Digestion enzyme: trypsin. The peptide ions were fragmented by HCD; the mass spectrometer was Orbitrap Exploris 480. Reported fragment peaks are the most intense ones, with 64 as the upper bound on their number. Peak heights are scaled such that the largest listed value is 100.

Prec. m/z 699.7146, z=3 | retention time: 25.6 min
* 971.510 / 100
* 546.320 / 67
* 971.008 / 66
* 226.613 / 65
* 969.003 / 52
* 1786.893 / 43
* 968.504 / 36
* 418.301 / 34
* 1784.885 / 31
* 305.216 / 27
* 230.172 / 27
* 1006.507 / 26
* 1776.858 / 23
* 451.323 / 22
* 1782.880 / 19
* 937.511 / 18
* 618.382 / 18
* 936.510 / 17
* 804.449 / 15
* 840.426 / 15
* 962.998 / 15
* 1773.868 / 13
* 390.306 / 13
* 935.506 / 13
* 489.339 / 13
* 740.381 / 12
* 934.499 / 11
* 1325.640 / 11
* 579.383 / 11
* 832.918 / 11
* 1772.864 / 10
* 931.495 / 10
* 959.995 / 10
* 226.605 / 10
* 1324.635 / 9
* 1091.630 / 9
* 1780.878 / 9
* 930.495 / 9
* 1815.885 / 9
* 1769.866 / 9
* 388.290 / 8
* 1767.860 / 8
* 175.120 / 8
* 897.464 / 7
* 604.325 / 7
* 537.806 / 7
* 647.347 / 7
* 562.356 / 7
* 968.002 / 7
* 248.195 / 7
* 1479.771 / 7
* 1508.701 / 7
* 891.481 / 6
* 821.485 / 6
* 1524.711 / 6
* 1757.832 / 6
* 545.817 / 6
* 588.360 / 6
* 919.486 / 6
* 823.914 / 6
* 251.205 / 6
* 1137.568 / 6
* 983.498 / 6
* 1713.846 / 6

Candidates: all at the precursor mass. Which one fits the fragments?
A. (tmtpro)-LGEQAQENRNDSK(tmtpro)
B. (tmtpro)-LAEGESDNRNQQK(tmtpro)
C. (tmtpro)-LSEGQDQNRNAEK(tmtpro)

The answer is B. Matched ions (b and y): 4 for A, 15 for B and 4 for C.

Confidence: firm
Peak annotations:
305.22,tag ion
390.31,a1
418.30,b1
451.32,y1
489.34,b2
537.81,y6-NH3 2+
546.32,y6 2+
562.36,y2-NH3
579.38,y2
618.38,b3
647.35,y8 2+
740.38,y10 2+
804.45,b5
821.49,y4
823.91,b12 2+
840.43,y12 2+
891.48,b6
1006.51,b7
1091.63,y6